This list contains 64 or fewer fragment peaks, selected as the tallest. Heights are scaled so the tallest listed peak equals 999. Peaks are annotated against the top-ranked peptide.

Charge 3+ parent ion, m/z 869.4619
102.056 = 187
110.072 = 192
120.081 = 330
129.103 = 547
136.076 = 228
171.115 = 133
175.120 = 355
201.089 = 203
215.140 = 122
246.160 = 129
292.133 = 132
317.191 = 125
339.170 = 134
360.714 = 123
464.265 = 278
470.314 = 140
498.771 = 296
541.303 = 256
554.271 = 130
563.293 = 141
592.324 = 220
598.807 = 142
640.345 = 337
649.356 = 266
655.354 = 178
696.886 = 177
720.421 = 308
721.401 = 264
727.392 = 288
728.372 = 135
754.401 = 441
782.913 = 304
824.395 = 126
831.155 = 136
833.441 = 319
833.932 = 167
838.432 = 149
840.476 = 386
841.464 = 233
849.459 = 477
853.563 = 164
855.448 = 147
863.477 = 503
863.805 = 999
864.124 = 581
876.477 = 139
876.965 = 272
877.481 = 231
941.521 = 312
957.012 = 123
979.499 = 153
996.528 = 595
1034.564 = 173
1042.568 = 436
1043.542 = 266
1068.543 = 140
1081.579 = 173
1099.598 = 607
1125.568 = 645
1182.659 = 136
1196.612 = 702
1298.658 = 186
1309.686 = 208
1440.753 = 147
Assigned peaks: {"102.06": "immonium E", "120.08": "immonium F", "175.12": "y1", "201.09": "AE internal", "215.14": "LT internal", "246.16": "y2", "317.19": "y3", "360.71": "y6++", "464.27": "y4", "498.77": "y8++", "541.30": "b5", "563.29": "y9++", "592.32": "y5", "598.81": "y10++", "640.35": "b12-H2O++", "649.36": "b12++", "655.35": "y11++", "696.89": "b13-H2O++", "720.42": "y6", "727.39": "b6", "754.40": "y13++", "782.91": "y14++", "833.44": "y15++", "840.48": "b7", "849.46": "y7", "863.48": "prec-H2O+++", "863.81": "prec-NH3+++", "941.52": "b8", "979.50": "y8-NH3", "996.53": "y8", "1042.57": "b9", "1081.58": "b10-H2O", "1099.60": "b10", "1125.57": "y9", "1196.61": "y10", "1309.69": "y11"}
Matches:
#1 VLRGDWLTTGPTLAEFEKQFAAR, 90%
Formula: C119H184N32O34; Calculated mass: 2605.3653 Da; Precursor error: -0.5 ppm; Cleavages seen: 17 of 22; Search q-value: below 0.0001; Protein match: UDP-4-amino-4,6-dideoxy-N-acetyl-beta-L-altrosamine transaminase (SAMN02745219_01592, A0A1M6FXZ9); Location: 44-66; Observed mass: 2605.364 Da; Order not fixed by the main ion series: V1-D5, P11-T12

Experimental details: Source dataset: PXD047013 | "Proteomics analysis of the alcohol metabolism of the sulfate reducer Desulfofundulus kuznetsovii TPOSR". Sample: Desulfofundulus sp. TPOSR. The study asks which enzymes a newly isolated thermophilic sulfate reducer uses to oxidise methanol, since its methyl transferase operon is incomplete. Cells were grown with sulfate and methanol, ethanol or lactate as electron donor, in medium with or without cobalt and vitamin B12, and whole-cell proteomes were compared by label-free quantification. Protease: trypsin. Measured on Orbitrap Exploris 480 (HCD).